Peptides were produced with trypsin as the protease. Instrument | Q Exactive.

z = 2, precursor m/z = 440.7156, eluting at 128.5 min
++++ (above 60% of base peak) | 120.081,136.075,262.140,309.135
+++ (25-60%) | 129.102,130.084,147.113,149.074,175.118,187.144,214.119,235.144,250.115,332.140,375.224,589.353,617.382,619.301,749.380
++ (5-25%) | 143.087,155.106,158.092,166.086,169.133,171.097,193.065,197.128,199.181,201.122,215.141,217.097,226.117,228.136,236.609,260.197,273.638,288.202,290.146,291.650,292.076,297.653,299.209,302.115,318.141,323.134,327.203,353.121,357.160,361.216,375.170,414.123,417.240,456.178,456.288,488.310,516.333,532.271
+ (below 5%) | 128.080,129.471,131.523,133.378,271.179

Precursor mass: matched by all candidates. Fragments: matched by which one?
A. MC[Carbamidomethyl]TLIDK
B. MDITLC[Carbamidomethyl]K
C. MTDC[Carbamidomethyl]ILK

A
Matched b and y ions by option: 8 for A, 2 for B and 3 for C.

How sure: 99%
Matched peaks: 262.140: y2 | 129.102: y1-H2O | 147.113: y1 | 619.301: b5 | 749.380: y6 | 375.224: y3 | 130.084: y1-NH3 | 589.353: y5 | 375.170: C[Carbamidomethyl]TL internal | 357.160: C[Carbamidomethyl]TL-H2O internal | 488.310: y4 | 292.076: b2